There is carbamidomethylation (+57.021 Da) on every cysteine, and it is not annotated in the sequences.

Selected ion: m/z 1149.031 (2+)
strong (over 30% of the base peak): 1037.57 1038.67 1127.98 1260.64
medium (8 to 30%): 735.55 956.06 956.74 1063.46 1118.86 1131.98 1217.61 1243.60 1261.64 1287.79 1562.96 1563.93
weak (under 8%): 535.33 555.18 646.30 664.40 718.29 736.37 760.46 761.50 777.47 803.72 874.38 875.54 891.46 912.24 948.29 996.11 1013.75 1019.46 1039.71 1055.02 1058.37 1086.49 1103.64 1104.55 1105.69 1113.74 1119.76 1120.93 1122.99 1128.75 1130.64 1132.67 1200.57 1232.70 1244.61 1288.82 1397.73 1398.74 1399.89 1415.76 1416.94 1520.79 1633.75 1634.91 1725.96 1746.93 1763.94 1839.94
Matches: {"(carb)-EVDANYFQHIPYLEQEMK": "85%"}
Modified residues: carbamylation on the N-terminus | Chemical formula: C103H149N25O33S | Calculated mass: 2296.0470 Da | Backbone bonds with an ion: 12 of 17 | Protein: Methionine-binding lipoprotein MetQ (metQ, O32167) | Position in protein: 79-96 | Order not shown by the fragments: H9-I10, P11-Y12, Q15-K18
Marked peaks:
- y8, 1037.57
- b10, 1260.64
- y8 M+1, 1038.67
- b10-17, 1243.60
- b10 M+1, 1261.64
- y15^2+, 956.06
- y12, 1562.96
- y10, 1287.79
- y17^2+, 1063.46
- b6, 735.55
- y12 M+1, 1563.93
- b9-17, 1130.64
- y9-18, 1132.67
- b6-17, 718.29
- b10-17 M+1, 1244.61
- y11-17, 1398.74
- y6, 777.47
- y11 M+1, 1416.94
- y11, 1415.76
- y5, 664.40
- y13, 1725.96
- y11-17 M+1, 1399.89
- y4, 535.33
- b13, 1633.75
- b12, 1520.79
- y10 M+1, 1288.82
- y11-18, 1397.73
- b6 M+1, 736.37
- y6-17, 760.46
- y16^2+, 1013.75
- a10, 1232.70
- y14, 1839.94

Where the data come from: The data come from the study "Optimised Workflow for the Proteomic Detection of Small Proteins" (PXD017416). The sample is from Bacillus subtilis subsp. subtilis str. 168. Experimental condition: strain: 168 trp+; material: cells; extract: Lys-C digest; method: LTQ Orbitrap Elite, CID. Fragmentation used: CID. Fragments were measured at unit resolution, so match them within 0.5 m/z.